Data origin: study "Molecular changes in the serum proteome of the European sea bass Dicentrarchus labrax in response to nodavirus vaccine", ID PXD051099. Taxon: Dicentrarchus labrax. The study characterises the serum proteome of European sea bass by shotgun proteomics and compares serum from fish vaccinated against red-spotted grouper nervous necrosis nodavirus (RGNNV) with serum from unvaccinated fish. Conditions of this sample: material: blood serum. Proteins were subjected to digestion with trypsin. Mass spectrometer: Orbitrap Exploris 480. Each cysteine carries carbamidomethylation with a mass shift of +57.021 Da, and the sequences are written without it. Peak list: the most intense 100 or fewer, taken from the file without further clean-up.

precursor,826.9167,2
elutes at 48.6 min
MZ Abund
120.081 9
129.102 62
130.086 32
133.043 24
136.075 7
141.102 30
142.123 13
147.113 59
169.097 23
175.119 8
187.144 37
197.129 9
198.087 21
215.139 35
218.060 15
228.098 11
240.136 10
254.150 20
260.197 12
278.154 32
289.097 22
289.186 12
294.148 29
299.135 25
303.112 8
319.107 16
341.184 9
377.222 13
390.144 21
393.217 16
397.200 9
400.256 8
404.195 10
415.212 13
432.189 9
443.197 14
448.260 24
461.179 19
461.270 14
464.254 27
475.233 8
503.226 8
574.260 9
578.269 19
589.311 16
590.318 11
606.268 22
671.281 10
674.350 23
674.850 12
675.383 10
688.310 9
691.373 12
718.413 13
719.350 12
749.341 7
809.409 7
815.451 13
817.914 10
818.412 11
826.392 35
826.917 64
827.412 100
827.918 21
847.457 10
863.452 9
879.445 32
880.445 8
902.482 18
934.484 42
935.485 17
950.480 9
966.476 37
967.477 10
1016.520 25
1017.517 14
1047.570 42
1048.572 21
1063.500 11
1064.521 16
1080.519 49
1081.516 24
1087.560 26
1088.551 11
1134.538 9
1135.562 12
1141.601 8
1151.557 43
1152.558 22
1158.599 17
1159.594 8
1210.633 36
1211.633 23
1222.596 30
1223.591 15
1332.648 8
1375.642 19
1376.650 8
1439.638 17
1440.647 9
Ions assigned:
y1 +K 147.113
y2 +L 260.197
y5 +GGS 461.270
y8 +GSL 718.413
y9 +E 847.457
y10 +S 934.484
y11 +L 1047.570
y12 +Y 1210.633
y13(2+) +H 674.350
b5 606.268
b6 +L 719.350
y1-H2O 129.102
y1-NH3 130.086
b14-H2O 1375.642
a3 278.154
a5 578.269
parent-H2O(2+) 817.914
parent(2+) 826.917
immonium F 120.081
immonium Y 136.075
y13(2+) isotope 674.850
parent-H2O(2+) isotope 818.412
parent(2+) isotope 827.412
parent(2+) 2nd isotope 827.918
y10 isotope 935.485
y11 isotope 1048.572
y12 isotope 1211.633
b14-H2O isotope 1376.650
Best match: FGTHYLSEGSLGGSLK
Confidence in the match: 0.99
Calculated mass: 1651.8206 Da
Precursor error: -1.1 ppm
Backbone bonds with an ion: 9 of 15
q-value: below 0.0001
Source protein: Complement component C7 (c7a, A0A8C4FDD5)
Residues: 346-361
Measured neutral mass: 1651.819 Da
Likely co-fragmented peptide: ITGCAANSGMNIAVM[+15.9949]K (2+, m/z 827.39): b2 215.139, y2 294.148, y3 393.217, b4 432.189, y4 464.254, b5 503.226, b7 688.310, y8 879.445, y9 966.476, y10 1080.519, y11 1151.557, y12 1222.596, y14 1439.638